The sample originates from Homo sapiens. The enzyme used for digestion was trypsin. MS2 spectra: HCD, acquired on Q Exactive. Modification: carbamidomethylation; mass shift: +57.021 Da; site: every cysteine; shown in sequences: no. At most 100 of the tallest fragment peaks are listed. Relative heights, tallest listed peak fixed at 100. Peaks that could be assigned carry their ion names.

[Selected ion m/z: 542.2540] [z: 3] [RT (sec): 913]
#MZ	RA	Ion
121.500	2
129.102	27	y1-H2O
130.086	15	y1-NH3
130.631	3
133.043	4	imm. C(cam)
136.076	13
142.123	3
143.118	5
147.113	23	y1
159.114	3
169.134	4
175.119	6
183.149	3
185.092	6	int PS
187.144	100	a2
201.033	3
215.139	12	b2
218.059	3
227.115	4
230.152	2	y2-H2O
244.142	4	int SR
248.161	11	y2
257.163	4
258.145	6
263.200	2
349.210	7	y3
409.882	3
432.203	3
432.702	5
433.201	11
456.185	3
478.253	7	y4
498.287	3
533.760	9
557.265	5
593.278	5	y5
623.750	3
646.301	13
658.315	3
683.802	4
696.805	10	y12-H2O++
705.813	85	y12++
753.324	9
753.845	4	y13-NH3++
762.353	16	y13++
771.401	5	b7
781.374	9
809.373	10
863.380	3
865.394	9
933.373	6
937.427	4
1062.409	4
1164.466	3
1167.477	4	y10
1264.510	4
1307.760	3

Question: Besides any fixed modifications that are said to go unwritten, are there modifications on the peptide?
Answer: Yes. On the peptide: deamidation on N10.

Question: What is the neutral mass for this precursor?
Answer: 1623.740 Da, the result of (m/z minus 1.00728) times 3.

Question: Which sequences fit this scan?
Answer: TLSRPSETCN(deam)ETTK (99%)